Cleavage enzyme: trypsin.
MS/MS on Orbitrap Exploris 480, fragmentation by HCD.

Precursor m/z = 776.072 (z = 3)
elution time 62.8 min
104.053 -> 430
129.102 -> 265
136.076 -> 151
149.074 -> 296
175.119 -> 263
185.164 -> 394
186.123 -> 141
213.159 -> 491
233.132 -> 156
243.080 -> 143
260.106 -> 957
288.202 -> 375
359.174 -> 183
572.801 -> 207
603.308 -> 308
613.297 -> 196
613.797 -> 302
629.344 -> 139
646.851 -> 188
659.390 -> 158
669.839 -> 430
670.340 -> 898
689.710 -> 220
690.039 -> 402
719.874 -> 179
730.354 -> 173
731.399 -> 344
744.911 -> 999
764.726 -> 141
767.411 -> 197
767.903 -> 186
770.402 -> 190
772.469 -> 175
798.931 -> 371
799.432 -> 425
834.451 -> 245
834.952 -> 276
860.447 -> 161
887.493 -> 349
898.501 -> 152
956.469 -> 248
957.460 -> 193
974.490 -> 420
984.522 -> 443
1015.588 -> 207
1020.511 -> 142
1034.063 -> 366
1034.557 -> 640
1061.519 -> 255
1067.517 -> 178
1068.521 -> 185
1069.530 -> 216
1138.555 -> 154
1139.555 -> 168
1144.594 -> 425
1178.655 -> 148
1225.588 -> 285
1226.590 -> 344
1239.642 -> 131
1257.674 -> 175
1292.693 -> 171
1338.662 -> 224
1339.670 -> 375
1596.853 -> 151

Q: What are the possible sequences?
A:
* MQVGDKAPEILGINEKGEEIR 0.99

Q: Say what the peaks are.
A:
260.106 → b2
1034.557 → y19++ isotope
984.522 → y18++
104.053 → M immonium
1144.594 → y10
799.432 → y14++ isotope
974.490 → y8
690.039 → y19+++ isotope
288.202 → y2
798.931 → y14++
1034.063 → y19++
731.399 → y6
603.308 → y5
834.952 → y15++ isotope
175.119 → y1
834.451 → y15++
689.710 → y19+++
1069.530 → b10
572.801 → y10++
957.460 → y8-NH3
770.402 → precursor-NH3+++
359.174 → b3
1257.674 → y11
730.354 → b7
860.447 → y7
898.501 → y16++
1596.853 → y14
243.080 → b2-NH3
186.123 → internal KG
629.344 → y11++
1239.642 → b12